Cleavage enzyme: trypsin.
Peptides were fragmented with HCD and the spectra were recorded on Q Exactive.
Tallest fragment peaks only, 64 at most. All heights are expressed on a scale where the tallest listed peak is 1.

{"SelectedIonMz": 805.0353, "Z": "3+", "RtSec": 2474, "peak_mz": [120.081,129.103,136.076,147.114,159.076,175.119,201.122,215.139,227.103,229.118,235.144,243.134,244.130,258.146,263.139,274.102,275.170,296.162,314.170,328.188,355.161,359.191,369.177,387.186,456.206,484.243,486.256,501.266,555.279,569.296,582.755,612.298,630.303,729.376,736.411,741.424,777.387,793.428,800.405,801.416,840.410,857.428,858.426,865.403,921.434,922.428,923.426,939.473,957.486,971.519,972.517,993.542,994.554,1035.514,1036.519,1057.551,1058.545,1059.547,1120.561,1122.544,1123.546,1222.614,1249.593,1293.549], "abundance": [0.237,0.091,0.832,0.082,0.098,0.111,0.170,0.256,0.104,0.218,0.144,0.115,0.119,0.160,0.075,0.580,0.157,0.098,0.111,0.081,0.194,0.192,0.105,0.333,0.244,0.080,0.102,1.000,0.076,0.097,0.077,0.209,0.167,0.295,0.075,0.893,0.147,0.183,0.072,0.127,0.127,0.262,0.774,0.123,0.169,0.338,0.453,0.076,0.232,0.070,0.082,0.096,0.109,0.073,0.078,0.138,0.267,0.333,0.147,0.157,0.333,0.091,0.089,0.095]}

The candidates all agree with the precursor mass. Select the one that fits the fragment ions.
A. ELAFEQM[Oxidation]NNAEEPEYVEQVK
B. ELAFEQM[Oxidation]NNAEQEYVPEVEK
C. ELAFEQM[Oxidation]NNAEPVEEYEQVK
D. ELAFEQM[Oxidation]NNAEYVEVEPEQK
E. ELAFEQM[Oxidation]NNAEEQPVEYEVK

Candidate D. Matched ions (b and y): 6 for A, 6 for B, 6 for C, 12 for D and 6 for E.

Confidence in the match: very high
Fragment matches: 147.114 y1+, 275.170 y2+, 501.266 y4+, 630.303 y5+, 729.376 y6+, 858.426 y7+, 957.486 y8+, 1120.561 y9+, 1249.593 y10+, 243.134 b2+, 314.170 b3+, 1293.549 b11+, 129.103 y1-H2O+, 258.146 y2-NH3+, 387.186 y3-NH3+, 484.243 y4-NH3+, 612.298 y5-H2O+, 840.410 y7-H2O+, 939.473 y8-H2O+, 296.162 b3-H2O+, 215.139 a2+, 201.122 internal VE-CO, 227.103 internal EP, 229.118 internal VE, 235.144 internal YV-CO, 263.139 internal YV, 328.188 internal VEV, 355.161 internal PEQ, 120.081 imm(F), 136.076 imm(Y)